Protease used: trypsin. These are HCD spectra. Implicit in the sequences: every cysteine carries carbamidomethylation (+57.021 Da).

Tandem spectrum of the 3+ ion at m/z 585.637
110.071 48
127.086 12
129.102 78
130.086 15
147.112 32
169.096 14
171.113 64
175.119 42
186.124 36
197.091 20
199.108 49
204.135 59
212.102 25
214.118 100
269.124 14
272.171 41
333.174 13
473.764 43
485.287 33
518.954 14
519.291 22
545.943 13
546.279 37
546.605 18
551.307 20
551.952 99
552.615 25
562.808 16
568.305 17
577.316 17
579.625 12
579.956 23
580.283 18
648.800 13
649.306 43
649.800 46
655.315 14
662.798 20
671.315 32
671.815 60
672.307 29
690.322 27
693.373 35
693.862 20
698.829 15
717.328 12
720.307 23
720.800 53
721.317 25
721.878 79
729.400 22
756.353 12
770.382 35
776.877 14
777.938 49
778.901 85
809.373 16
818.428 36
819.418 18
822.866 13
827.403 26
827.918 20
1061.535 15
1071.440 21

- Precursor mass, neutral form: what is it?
  Subtract 1.00728 from the m/z and multiply the result by 3: 1753.889 Da.

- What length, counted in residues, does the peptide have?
  The peptide has 16 residues.

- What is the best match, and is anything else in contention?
  - TPNGPNIDKKEDLEGK [very strong, 99%]

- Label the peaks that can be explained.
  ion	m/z
y1-H2O	129.102
y1-NH3	130.086
y1	147.112
a2	171.113
y2-H2O	186.124
b2	199.108
y2	204.135
int. PNG	269.124
y3	333.174
y8^2	473.764
y15^3	551.952
int. PNIDK	568.305
precursor-H2O^3	579.625
precursor-NH3^3	579.956
b12^2	655.315
y6-H2O	672.307
y6	690.322
y12^2	693.373
y13^2	721.878
y14-NH3^2	770.382
y14^2	778.901
b8	809.373
y7	818.428
y9	1061.535